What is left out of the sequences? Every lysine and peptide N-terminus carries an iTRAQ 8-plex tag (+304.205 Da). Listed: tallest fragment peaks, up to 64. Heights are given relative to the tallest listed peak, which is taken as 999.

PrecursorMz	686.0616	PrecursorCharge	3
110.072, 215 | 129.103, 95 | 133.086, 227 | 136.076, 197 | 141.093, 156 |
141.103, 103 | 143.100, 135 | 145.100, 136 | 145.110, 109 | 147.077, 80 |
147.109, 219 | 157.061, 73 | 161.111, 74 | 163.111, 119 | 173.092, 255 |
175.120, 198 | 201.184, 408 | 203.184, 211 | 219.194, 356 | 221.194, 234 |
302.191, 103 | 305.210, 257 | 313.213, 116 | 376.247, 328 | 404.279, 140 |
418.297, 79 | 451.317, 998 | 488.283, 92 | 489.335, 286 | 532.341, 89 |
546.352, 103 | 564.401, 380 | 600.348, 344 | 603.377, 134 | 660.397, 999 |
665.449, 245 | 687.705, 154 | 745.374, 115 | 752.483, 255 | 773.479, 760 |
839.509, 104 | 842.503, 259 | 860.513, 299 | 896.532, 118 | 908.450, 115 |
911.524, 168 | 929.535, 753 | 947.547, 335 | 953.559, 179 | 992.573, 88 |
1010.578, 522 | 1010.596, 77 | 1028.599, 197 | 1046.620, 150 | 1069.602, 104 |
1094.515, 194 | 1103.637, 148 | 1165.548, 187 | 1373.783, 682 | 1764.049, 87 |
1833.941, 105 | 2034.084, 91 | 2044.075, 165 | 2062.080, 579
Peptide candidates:
1. AIGGGLSSVGGGSSTIK: 0.99
Calculated monoisotopic mass: 2055.1785 Da | Precursor error: -7.6 ppm
Fragment ions:
451.317,y1
564.401,y2
665.449,y3
752.483,y4
839.509,y5
896.532,y6
953.559,y7
1010.578,y8
376.247,b1
489.335,b2
546.352,b3
603.377,b4
660.397,b5
773.479,b6
860.513,b7
947.547,b8
1046.620,b9
1103.637,b10
992.573,y8-H2O
842.503,b7-H2O
929.535,b8-H2O
1028.599,b9-H2O
305.210,cleaved tag

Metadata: The material is from Homo sapiens. Recorded for this sample: material: wound scraping; clinical group: neuropathic diabetic foot ulcer. Digest: trypsin. Which instrument? Q Exactive. Peaks come from MaxQuant's processed lists, in which most multiply charged fragments are given as 1+.